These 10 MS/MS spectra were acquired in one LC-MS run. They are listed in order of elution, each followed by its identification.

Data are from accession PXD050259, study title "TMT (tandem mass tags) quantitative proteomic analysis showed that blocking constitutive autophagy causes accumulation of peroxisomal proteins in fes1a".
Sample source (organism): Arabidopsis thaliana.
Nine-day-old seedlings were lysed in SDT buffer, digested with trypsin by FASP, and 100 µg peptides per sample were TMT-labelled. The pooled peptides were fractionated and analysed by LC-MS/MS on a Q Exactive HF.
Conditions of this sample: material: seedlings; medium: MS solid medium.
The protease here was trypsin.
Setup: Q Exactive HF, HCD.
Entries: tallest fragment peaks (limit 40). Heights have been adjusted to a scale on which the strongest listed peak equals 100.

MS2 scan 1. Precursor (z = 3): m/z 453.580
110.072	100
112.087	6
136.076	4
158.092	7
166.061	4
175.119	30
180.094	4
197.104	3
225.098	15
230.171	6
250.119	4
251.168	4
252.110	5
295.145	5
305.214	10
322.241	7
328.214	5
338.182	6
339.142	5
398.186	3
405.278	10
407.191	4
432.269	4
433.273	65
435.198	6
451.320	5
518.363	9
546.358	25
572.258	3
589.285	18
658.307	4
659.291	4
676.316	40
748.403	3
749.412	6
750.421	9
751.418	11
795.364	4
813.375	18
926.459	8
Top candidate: [+304.2071]-QIHSHNYR
Match confidence: 99%
Modifications: a TMTpro tag on the N-terminus | Elemental formula: C53[13C]7H92N18[15N]2O16 | Monoisotopic mass: 1357.7176 Da | Bond coverage: 6 of 7 | Order taken from the database: H5-N6
What each peak is: 110.072 Imm-H | 112.087 Imm-R-17 | 136.076 Imm-Y | 158.092 y1-17 | 175.119 y1 | 197.104 int. HS-28 | 225.098 int. HS | 252.110 int. HN | 295.145 y4^2 | 305.214 tag ion | 338.182 y2 | 339.142 int. SHN | 398.186 y6-18^2 | 405.278 a1 | 407.191 y6^2 | 433.273 b1 | 435.198 y3-17 | 518.363 a2 | 546.358 b2 | 572.258 y4-17 | 589.285 y4 | 658.307 y5-18 | 659.291 y5-17 | 676.316 y5 | 795.364 y6-18 | 813.375 y6 | 926.459 y7

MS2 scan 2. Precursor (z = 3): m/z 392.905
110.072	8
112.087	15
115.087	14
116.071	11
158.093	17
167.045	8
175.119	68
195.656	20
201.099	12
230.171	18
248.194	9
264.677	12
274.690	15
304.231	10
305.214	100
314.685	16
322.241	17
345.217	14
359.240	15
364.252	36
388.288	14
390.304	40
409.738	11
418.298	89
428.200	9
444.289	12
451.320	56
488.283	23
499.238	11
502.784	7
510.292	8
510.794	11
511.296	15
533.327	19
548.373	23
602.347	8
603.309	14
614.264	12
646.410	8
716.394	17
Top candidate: [+304.2071]-RLDEALR
Match confidence: 99%
Modifications: a TMTpro tag on the N-terminus | Elemental formula: C44[13C]7H90N14[15N]2O15 | Monoisotopic mass: 1175.6947 Da | Bond coverage: 5 of 6 | Order taken from the database: A5-L6
What each peak is: 112.087 Imm-R-17 | 158.093 y1-17 | 175.119 y1 | 305.214 tag ion | 345.217 b3^2 | 359.240 y3 | 409.738 b4^2 | 488.283 y4 | 603.309 y5 | 716.394 y6

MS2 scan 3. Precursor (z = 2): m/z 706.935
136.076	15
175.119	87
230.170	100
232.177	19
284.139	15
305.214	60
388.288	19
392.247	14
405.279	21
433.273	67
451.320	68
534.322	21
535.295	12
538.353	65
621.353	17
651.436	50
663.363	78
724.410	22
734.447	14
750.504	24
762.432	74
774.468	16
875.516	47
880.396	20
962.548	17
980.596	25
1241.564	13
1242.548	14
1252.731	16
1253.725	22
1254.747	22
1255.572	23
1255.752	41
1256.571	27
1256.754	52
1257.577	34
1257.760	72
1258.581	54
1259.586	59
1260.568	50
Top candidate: [+304.2071]-QTEVLSK[+304.2071]
Match confidence: 99%
Modifications: a TMTpro tag on the N-terminus and a TMTpro tag on K7 | Elemental formula: C50[13C]14H111N11[15N]4O19 | Monoisotopic mass: 1411.8532 Da | Bond coverage: 6 of 6 | Order taken from the database: none
What each peak is: 305.214 tag ion | 405.279 a1 | 433.273 b1 | 451.320 y1 | 534.322 b2 | 538.353 y2 | 651.436 y3 | 663.363 b3 | 750.504 y4 | 762.432 b4 | 875.516 b5 | 962.548 b6 | 980.596 y6

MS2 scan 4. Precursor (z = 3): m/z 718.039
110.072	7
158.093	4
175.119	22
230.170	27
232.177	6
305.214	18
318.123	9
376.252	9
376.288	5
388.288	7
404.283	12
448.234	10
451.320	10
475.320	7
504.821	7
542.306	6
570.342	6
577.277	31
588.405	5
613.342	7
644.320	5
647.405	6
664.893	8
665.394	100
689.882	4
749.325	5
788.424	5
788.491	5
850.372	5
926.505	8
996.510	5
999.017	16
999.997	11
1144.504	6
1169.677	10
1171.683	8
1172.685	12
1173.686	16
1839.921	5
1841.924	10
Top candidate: [+304.2071]-AK[+304.2071]AEMYTGDEIC[+57.0215]R
Match confidence: 99%
Modifications: a TMTpro tag on the N-terminus, a TMTpro tag on K2 and carbamidomethylation on C12 | Elemental formula: C79[13C]14H152N20[15N]4O29S2 | Monoisotopic mass: 2151.0950 Da | Bond coverage: 8 of 12 | Order taken from the database: K2-E4, G8-D9, I11-C12
What each peak is: 158.093 y1-17 | 175.119 y1 | 305.214 tag ion | 318.123 y2-17 | 376.252 b1 | 448.234 y3 | 504.821 b4^2 | 570.342 b5^2 | 577.277 y4 | 749.325 y6 | 788.424 b9^2 | 850.372 y7

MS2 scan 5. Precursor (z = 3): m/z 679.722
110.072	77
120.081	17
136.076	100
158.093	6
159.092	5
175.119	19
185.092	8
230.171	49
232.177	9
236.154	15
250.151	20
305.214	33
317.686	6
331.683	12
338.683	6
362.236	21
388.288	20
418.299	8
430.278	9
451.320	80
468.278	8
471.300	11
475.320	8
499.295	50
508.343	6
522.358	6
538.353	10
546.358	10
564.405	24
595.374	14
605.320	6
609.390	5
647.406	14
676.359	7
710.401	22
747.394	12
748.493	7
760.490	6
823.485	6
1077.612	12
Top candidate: [+304.2071]-GIATLTTDHIDGSK[+304.2071]
Match confidence: 99%
Modifications: a TMTpro tag on the N-terminus and a TMTpro tag on K14 | Elemental formula: C76[13C]14H151N19[15N]4O29 | Monoisotopic mass: 2036.1399 Da | Bond coverage: 11 of 13 | Order taken from the database: T6-D8
What each peak is: 110.072 Imm-H | 305.214 tag ion | 362.236 b1 | 451.320 y1 | 475.320 b2 | 538.353 y2 | 546.358 b3 | 595.374 y3 | 647.406 b4 | 710.401 y4 | 760.490 b5 | 823.485 y5 | 1077.612 b8

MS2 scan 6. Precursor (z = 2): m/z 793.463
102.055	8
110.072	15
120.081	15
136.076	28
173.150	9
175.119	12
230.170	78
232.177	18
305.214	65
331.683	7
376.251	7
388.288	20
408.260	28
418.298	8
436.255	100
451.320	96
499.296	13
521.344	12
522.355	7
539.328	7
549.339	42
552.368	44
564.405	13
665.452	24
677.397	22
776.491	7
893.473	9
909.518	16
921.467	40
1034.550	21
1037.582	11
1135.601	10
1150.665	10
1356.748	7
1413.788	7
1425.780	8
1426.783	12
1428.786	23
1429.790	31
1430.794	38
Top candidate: [+304.2071]-MIQDELTK[+304.2071]
Match confidence: 99%
Modifications: a TMTpro tag on the N-terminus and a TMTpro tag on K8 | Elemental formula: C57[13C]14H122N12[15N]4O21S | Monoisotopic mass: 1584.9042 Da | Bond coverage: 6 of 7 | Order taken from the database: D4-E5
What each peak is: 102.055 Imm-E | 305.214 tag ion | 408.260 a1 | 436.255 b1 | 451.320 y1 | 521.344 a2 | 549.339 b2 | 552.368 y2 | 665.452 y3 | 677.397 b3 | 776.491 y4-18 | 893.473 a5 | 909.518 y5 | 921.467 b5 | 1034.550 b6 | 1037.582 y6 | 1135.601 b7 | 1150.665 y7

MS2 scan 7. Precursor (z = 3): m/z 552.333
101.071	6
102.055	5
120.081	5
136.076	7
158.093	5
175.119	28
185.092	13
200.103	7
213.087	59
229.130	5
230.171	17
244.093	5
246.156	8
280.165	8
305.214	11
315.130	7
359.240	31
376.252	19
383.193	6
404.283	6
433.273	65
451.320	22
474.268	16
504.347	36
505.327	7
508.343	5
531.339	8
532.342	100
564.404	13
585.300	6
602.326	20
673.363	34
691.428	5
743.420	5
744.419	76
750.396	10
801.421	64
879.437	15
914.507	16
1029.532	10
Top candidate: [+304.2071]-VSSGDELVLK[+304.2071]
Match confidence: 90%
Modifications: a TMTpro tag on the N-terminus and a TMTpro tag on K10 | Elemental formula: C61[13C]14H129N13[15N]4O23 | Monoisotopic mass: 1653.9798 Da | Bond coverage: 5 of 9 | Order taken from the database: S2-D5, L7-V8
What each peak is: 102.055 Imm-E | 305.214 tag ion | 404.283 b1 | 451.320 y1 | 564.404 y2 | 750.396 b5 | 879.437 b6
Probable second peptide in the scan: [+304.2071]-AGVPDLGAAQDLAR, 3+, precursor 553.31. Ions: 175.119 y1 | 246.156 y2 | 359.240 y3 | 433.273 b2 | 474.268 y4 | 532.342 b3 | 602.326 y5 | 673.363 y6 | 744.419 b5 | 801.421 y8 | 914.507 y9 | 1029.532 y10

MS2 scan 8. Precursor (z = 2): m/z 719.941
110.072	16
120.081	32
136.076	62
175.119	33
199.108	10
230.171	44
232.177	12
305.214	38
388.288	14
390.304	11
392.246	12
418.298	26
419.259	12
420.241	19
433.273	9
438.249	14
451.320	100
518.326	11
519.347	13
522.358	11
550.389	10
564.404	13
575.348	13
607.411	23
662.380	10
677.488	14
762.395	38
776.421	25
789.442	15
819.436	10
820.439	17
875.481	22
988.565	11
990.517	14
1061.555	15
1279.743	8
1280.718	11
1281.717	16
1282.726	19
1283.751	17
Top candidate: [+304.2071]-DGGLDLIK[+304.2071]
Match confidence: 95%
Modifications: a TMTpro tag on the N-terminus and a TMTpro tag on K8 | Elemental formula: C52[13C]14H113N11[15N]4O19 | Monoisotopic mass: 1437.8688 Da | Bond coverage: 4 of 7 | Order taken from the database: G2-D5
What each peak is: 305.214 tag ion | 392.246 a1 | 420.241 b1 | 451.320 y1 | 564.404 y2 | 677.488 y3 | 762.395 b5 | 875.481 b6 | 988.565 b7
Probable second peptide in the scan: [+304.2071]-NVGSNVDAVYEVGVK[+304.2071], 3+, precursor 720.07. Ions: 518.326 b2 | 550.389 y2 | 575.348 b3 | 607.411 y3 | 662.380 b4 | 776.421 b5 | 990.517 b7 | 1061.555 b8

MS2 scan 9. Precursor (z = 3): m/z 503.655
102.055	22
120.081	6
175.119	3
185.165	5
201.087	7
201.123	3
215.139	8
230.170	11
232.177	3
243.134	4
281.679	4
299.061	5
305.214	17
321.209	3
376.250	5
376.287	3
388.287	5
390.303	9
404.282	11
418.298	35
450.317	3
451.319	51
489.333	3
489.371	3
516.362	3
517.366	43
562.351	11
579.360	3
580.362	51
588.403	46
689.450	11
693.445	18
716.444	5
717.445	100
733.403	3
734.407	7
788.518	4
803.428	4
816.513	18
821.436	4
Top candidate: [+304.2071]-LVAEVLEK[+304.2071]
Match confidence: 99%
Modifications: a TMTpro tag on the N-terminus and a TMTpro tag on K8 | Elemental formula: C57[13C]14H123N11[15N]4O19 | Monoisotopic mass: 1507.9471 Da | Bond coverage: 7 of 7 | From protein: Aldehyde dehydrogenase family 7 member B4 (ALDH7B4, Q9SYG7) | Order taken from the database: none
What each peak is: 102.055 Imm-E | 201.087 int. AE | 215.139 int. LE-28 | 243.134 int. LE | 281.679 y2-18^2 | 305.214 tag ion | 390.303 a1 | 418.298 b1 | 451.319 y1 | 489.371 a2 | 517.366 b2 | 562.351 y2-18 | 580.362 y2 | 588.403 b3 | 689.450 a4 | 693.445 y3 | 717.445 b4 | 788.518 a5 | 816.513 b5

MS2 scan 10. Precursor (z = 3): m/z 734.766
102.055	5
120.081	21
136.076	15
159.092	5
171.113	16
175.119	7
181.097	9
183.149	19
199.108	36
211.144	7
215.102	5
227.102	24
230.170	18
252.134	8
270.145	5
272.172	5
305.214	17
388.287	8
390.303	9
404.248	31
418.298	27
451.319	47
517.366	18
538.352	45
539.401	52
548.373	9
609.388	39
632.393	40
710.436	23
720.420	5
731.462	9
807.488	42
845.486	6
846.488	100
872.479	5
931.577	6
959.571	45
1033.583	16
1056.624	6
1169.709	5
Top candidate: [+304.2071]-LVDVDLPIPEPTASK[+304.2071]
Match confidence: 99%
Modifications: a TMTpro tag on the N-terminus and a TMTpro tag on K15 | Elemental formula: C88[13C]14H170N18[15N]4O30 | Monoisotopic mass: 2201.2804 Da | Bond coverage: 13 of 14 | Order taken from the database: P9-E10
What each peak is: 102.055 Imm-E | 171.113 int. PT-28 | 181.097 int. PT-18 | 183.149 int. LP-28 | 199.108 int. PT | 211.144 int. LP | 215.102 int. VD | 227.102 int. PE | 252.134 int. PTA-18 | 270.145 int. PTA | 305.214 tag ion | 390.303 a1 | 404.248 y5^2 | 418.298 b1 | 451.319 y1 | 517.366 b2 | 538.352 y2 | 609.388 y3 | 632.393 b3 | 710.436 y4 | 731.462 b4 | 807.488 y5 | 846.488 b5 | 931.577 a6 | 959.571 b6 | 1033.583 y7 | 1056.624 b7 | 1169.709 b8